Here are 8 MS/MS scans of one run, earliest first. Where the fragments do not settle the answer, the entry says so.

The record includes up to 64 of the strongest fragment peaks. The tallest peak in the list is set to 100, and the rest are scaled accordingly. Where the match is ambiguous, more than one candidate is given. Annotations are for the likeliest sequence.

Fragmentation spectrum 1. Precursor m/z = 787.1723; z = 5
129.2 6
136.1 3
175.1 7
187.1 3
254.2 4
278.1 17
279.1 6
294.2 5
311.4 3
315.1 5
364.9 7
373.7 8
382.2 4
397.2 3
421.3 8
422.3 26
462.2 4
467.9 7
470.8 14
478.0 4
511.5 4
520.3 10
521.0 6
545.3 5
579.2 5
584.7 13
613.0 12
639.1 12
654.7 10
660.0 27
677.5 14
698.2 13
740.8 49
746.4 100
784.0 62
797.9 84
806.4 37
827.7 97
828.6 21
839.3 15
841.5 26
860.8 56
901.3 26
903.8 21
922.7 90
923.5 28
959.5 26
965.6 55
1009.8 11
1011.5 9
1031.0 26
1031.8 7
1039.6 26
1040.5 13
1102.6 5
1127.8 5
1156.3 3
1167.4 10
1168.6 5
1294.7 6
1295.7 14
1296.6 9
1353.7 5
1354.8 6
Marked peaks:
746.4,b6
827.7,y22^3
922.7,y25^3
860.8,y23^3
965.6,y26^3
1039.6,b9
422.3,b7^2
903.8,y24^3
677.5,b12^2
470.8,b8^2
584.7,b10^2
1040.5,b9 13C
613.0,b11^2
639.1,y10^2
520.3,b9^2
1167.4,b10 or y21^2
654.7,y17^3
1011.5,a9
373.7,b6^2
175.1,y1
129.2,a1
1354.8,y24^2
1353.7,b12
545.3,b4
1102.6,y20^2
382.2,b3
254.2,b2
136.1,immonium Y
Ranked matches:
  RPQYSNPPVQGEVM(+15.99)EGADNQGAGEQGRPVRQNMYR (confidence 0.55)
  RPQYSNPPVQGEVMEGADNQGAGEQGRPVRQNM(+15.99)YR (confidence 0.40)
The fragments leave the site open.

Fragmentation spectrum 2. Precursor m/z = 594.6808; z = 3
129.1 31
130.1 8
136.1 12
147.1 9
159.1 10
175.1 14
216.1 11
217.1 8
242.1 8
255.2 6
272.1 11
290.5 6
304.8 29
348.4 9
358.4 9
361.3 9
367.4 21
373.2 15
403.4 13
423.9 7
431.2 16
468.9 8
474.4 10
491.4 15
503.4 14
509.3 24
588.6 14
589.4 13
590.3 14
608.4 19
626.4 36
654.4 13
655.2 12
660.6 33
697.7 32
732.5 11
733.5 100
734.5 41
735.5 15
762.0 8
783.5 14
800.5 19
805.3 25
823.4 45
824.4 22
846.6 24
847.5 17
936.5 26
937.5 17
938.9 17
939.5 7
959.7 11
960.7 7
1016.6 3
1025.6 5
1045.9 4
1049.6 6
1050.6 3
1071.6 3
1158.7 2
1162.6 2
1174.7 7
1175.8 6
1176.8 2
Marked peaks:
733.5,y6
823.4,b8
734.5,y6 13C
129.1,y1-H2O
304.8,b6^2
936.5,b9
846.6,y7
509.3,b5
824.4,b8 13C
367.4,y6^2
608.4,b6
937.5,b9 13C
590.3,b6-H2O
403.4,b8-H2O^2
959.7,y8
361.3,y3
147.1,y1
348.4,b7^2
762.0,b14^2
468.9,b9^2
423.9,y7^2
960.7,y8 13C
1174.7,y10
255.2,b5^2
1049.6,b10
1175.8,y10 13C
1050.6,b10 13C
Ranked matches:
  HGVNTVSQIIPFKTLK (confidence 0.99)
Chemical formula: C82H136N22O22

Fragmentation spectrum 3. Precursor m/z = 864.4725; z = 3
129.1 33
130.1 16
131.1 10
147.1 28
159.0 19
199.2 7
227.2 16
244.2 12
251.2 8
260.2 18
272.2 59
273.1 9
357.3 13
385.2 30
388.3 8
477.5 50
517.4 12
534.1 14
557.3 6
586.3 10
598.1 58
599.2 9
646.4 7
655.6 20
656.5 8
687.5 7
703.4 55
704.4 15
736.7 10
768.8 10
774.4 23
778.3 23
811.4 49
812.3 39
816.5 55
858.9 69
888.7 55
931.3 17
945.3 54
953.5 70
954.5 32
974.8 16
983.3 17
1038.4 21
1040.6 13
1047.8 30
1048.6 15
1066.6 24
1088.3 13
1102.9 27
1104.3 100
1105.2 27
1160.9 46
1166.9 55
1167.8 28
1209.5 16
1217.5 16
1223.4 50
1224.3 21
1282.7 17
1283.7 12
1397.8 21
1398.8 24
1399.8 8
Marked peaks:
1104.3,y18^2
953.5,y8
272.2,b3
598.1,y10^2
888.7,b15^2
703.4,y6
816.5,y7
1166.9,b20^2
945.3,b16^2
1223.4,b21^2
477.5,y8^2
1160.9,y19^2
129.1,y1-H2O
954.5,y8 13C
385.2,b4
1047.8,y17^2
147.1,y1
1102.9,b19^2
1066.6,y9
774.4,y19^3
778.3,b20^3
1038.4,b18^2
1397.8,b12
655.6,y11^2
159.0,b2
260.2,y2
1282.7,b11
983.3,y16^2
1217.5,y20^2
704.4,y6 13C
534.1,y9^2
357.3,a4
1040.6,b9
1283.7,b11 13C
517.4,y4
244.2,a3
736.7,y18^3
388.3,y3
646.4,y5
Ranked matches:
  SALIIEQRELEDKIHLGEEQLK (confidence 0.99)
Chemical formula: C113H191N31O38

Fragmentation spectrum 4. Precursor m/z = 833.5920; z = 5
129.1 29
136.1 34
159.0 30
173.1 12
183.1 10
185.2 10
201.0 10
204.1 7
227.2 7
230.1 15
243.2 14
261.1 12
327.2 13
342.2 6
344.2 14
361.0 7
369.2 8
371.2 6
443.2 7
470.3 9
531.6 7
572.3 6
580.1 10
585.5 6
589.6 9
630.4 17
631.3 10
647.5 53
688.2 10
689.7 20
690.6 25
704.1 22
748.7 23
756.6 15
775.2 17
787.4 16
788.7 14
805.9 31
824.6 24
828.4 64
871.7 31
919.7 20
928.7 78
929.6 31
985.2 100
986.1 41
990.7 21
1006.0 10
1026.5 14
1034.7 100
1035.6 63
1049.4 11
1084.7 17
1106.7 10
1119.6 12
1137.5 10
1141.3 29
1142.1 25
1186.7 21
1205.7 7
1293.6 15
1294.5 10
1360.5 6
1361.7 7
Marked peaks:
1034.7,y18^2
985.2,y17^2
928.7,y16^2
136.1,immonium Y
871.7,y15^2
805.9,y14^2
159.0,immonium W
129.1,y1-H2O
1141.3,y20^2
748.7,y13^2
689.7,b12^2
630.4,y6
787.4,b7
173.1,a2
1119.6,y10-H2O
1049.4,b18^2
1137.5,y10
183.1,b2-H2O
201.0,b2
470.3,b4-H2O
369.2,b3-H2O
1361.7,b12-NH3
204.1,y2
1360.5,b12-H2O
Ranked matches:
  EAWTNKGPSYEDLYTQNVVINMDDQDDVHRPSLEGK (confidence 0.90)
Chemical formula: C179H271N49O64S

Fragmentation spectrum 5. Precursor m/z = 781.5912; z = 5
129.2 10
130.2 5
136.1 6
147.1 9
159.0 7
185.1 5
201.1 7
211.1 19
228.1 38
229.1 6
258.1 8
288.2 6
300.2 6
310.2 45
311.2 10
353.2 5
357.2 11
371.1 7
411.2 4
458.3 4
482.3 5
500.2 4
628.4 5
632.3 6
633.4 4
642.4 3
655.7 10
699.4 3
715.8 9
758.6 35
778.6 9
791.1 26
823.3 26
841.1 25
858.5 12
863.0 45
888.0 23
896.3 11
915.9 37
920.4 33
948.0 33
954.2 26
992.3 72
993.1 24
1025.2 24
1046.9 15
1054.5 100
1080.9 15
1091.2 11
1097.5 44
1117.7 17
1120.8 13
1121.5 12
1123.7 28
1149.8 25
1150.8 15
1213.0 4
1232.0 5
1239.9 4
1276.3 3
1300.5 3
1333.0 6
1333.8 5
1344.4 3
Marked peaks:
1054.5,y8
992.3,y25^3
310.2,y2
228.1,b2
1025.2,y26^3
211.1,b2-NH3
1117.7,b11
1046.9,y17^2
1120.8,y29^3
357.2,b3
896.3,y22^3
129.2,y1-H2O
147.1,y1
136.1,immonium Y
1232.0,y20^2
458.3,b4
1300.5,y21^2
Ranked matches:
  VQETSAESVDATSHQLQELRSELLVVTQERDDYK (confidence 0.90)
Chemical formula: C164H267N47O63

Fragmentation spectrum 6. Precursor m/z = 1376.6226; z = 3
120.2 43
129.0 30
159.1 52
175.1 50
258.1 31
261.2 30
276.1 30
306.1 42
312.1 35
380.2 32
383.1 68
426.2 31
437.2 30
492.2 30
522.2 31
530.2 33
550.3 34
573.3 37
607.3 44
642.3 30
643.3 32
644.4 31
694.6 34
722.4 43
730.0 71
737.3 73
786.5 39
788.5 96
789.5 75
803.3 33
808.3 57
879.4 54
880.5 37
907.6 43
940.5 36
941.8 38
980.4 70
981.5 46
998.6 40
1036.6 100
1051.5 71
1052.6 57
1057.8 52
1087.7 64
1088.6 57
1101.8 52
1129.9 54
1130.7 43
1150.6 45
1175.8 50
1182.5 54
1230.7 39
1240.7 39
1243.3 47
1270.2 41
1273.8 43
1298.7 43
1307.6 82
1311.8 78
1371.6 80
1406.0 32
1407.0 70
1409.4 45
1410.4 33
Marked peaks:
788.5,y7
1087.7,y10
1101.8,y22^2
607.3,b5
1273.8,y12
120.2,immonium F
306.1,b3
492.2,b4
276.1,y2
129.0,y1-H2O
Ranked matches:
  TGFWDCCSTSYAQSLEFDGSEGNAIANSVGEIPSKLSEK (confidence 0.90)
Chemical formula: C177H267N45O65S2

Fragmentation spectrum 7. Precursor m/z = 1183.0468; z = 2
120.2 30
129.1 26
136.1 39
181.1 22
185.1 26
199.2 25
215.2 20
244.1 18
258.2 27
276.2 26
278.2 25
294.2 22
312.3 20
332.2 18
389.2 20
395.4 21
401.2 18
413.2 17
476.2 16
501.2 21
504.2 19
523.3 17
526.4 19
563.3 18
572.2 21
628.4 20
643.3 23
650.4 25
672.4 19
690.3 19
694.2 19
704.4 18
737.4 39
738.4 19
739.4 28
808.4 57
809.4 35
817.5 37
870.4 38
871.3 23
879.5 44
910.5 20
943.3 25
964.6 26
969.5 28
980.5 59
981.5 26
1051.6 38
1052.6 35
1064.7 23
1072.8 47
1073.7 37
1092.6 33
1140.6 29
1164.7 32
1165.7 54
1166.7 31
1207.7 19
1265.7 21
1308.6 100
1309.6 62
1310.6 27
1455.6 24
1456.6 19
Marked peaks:
1308.6,y11
1309.6,y11 13C
136.1,immonium Y
870.4,y7
120.2,immonium F
739.4,y6
969.5,y8
129.1,y1-H2O
278.2,y2
1455.6,y12
871.3,y7 13C
1265.7,b12-H2O
910.5,b9
672.4,b7-H2O
690.3,b7
1456.6,y12 13C
504.2,a5
401.2,b4-H2O
523.3,y4
Ranked matches:
  GYPTITGGYFPEIVMTDMNMK (confidence 0.99)
Chemical formula: C106H161N23O32S3

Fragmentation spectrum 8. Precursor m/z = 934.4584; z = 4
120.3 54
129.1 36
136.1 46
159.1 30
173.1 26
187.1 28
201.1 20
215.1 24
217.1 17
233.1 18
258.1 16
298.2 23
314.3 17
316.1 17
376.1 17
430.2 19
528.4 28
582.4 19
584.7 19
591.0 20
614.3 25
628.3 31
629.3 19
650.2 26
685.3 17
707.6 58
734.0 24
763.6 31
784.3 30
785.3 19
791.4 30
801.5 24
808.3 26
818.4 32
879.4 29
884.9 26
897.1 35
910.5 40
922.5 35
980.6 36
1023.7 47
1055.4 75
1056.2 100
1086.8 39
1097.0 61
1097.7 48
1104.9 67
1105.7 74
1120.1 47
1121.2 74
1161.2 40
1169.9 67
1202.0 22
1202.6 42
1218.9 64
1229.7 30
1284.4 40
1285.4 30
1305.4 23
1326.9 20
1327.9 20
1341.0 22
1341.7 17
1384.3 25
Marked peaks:
1055.4,b9 or y20^2
1104.9,y21^2
1169.9,y32^3
1218.9,y23^2
1097.0,y30^3
707.6,b12^2
120.3,immonium F
1284.4,y24^2
159.1,immonium W
791.4,y7
528.4,b9^2
650.2,b11^2
1202.0,y33^3
1341.0,y25^2
201.1,a2
584.7,b10^2
376.1,b3
Ranked matches:
  MPFAWTAIHLMNIVSSAGSLERDSTEVEISTGER (confidence 0.90)
Chemical formula: C161H256N44O54S2

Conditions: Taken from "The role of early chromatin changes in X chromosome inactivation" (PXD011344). Organism of origin: Mus musculus. The study examines the order of chromatin and transcription changes during X chromosome loss of activity, induced by doxycycline-driven Xist expression in female mouse embryonic stem cells. To find HDAC3 interaction partners, anti-FLAG immunoprecipitations from endogenously 3xFLAG-tagged HDAC3 cells were compared with untagged parental cells by label-free mass spectrometry, in five replicates each. Recorded for this sample: strain: TX1072 female embryonic stem cell line or derived clone; material: embryonic stem cell nuclear extract; extract: anti-FLAG immunoprecipitation, on-bead digest. The enzyme used for digestion was trypsin. Data were collected with HCD fragmentation on Orbitrap Fusion. Expect fragment mass errors of up to 0.5 m/z.